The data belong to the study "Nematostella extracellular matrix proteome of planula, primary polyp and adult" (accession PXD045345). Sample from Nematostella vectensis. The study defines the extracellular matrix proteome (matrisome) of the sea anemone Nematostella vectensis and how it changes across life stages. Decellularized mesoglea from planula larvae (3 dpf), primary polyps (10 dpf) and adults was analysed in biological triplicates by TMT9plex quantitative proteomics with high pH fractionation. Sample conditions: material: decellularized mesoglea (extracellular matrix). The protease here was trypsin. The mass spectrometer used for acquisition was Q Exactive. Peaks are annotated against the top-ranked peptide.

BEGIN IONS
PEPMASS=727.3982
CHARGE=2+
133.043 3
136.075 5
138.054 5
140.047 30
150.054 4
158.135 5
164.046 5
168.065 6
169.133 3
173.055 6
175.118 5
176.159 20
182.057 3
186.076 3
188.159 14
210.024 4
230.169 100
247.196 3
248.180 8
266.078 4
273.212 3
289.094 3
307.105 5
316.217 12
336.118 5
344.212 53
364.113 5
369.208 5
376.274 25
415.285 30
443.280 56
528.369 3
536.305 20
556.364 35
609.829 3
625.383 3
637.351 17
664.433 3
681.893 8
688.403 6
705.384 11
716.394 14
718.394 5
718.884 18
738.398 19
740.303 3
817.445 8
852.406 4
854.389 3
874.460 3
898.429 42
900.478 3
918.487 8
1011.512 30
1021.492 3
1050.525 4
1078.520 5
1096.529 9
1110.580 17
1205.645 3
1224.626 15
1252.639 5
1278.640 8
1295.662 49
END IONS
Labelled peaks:
376.274  y1
536.305  y2
637.351  y3
738.398  y4
898.429  y5
1011.512  y6
1110.580  y7
344.212  b1
443.280  b2
556.364  b3
716.394  b4
817.445  b5
918.487  b6
1078.520  b7
900.478  b6-H2O
316.217  a1
415.285  a2
528.369  a3
688.403  a4
1050.525  a7
718.394  prec-H2O(2+)
718.884  prec-NH3(2+)
133.043  imm(C(cam))
230.169  whole tag
Top hit: (tmt)-NVIC(cam)TTC(cam)K(tmt)
Confidence: very high
Elemental formula: C55[13C]8H110N14[15N]2O18S2 | Calculated mass: 1452.7835 Da | Intensity explained: 65% | Cleavages seen: 7 of 7 | Source protein: Uncharacterized protein (NEMVEDRAFT_v1g118966, A7SHV1) | Residues: 136-143 | Order taken from the database: none